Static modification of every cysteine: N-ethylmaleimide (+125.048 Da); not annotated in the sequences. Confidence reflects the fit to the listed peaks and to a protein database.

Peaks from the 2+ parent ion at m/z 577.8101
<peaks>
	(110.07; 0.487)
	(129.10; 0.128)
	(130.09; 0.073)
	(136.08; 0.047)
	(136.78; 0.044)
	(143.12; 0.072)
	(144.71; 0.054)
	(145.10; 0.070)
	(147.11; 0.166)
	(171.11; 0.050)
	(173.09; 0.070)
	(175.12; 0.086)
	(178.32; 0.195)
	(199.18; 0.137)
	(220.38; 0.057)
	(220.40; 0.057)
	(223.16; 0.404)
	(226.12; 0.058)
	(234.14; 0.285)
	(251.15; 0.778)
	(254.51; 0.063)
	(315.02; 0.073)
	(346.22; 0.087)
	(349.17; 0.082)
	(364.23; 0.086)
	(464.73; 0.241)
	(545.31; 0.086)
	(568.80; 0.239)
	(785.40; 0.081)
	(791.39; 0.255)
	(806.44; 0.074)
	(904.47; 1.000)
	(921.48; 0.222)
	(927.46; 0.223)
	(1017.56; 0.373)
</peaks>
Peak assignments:
110.07 → imm(H)
129.10 → y1-H2O
130.09 → y1-NH3
147.11 → y1
223.16 → a2
234.14 → y2
251.15 → b2
346.22 → b3-H2O
349.17 → y3
364.23 → b3
568.80 → precursor-H2O 2+
791.39 → y7
904.47 → y8
921.48 → b8
1017.56 → y9
Sequence: HLLSNQLDSK (99%)
PTMs: none | Mass error: -3.0 ppm | Bonds covered: 6 of 9 | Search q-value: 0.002 | Organism: Rhodotorula toruloides | Peptide ends: one end was not made by the enzyme | Order not shown by the fragments: S4-L7

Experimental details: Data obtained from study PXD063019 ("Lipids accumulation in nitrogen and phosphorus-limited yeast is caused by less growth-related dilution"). The study's record names Yarrowia lipolytica and Rhodotorula toruloides. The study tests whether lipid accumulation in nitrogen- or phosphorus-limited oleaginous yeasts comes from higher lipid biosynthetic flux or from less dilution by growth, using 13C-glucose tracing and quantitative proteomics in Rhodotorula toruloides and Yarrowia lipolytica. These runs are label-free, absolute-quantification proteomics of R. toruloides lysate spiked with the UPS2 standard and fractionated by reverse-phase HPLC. Sample details: strain: IFO0880; material: cells; method: label-free data-dependent acquisition, Orbitrap Fusion Lumos. The peptides result from digestion with trypsin. How were the ions fragmented? By HCD.